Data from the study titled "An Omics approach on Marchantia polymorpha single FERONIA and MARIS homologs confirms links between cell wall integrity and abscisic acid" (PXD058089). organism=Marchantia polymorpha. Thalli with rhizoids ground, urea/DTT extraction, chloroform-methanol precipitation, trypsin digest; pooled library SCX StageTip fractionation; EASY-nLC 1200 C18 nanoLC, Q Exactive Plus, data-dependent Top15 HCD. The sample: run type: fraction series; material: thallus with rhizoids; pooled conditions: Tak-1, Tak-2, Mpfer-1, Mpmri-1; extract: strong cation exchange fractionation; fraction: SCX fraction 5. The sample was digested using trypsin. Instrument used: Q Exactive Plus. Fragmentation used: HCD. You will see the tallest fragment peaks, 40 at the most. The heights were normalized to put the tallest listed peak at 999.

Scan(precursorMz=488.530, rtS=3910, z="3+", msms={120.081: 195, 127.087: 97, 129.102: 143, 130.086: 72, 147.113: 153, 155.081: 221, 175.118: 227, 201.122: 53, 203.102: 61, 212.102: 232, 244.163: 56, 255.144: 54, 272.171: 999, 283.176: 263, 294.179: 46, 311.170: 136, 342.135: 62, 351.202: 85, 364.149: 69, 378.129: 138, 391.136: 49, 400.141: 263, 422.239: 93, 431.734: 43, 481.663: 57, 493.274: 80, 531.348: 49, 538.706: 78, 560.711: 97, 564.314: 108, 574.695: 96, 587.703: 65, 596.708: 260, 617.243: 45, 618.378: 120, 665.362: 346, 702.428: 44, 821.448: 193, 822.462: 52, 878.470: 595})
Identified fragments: 120.081: F immonium, 175.118: y1, 203.102: a2, 255.144: y2-NH3, 272.171: y2, 560.711: y9++, 617.243: y10++
Sequences that fit:
- TELSQSDMFDPR with a calcium ion in place of two protons (+37.947 Da); the site is not settled - 40%
- none of these - 60%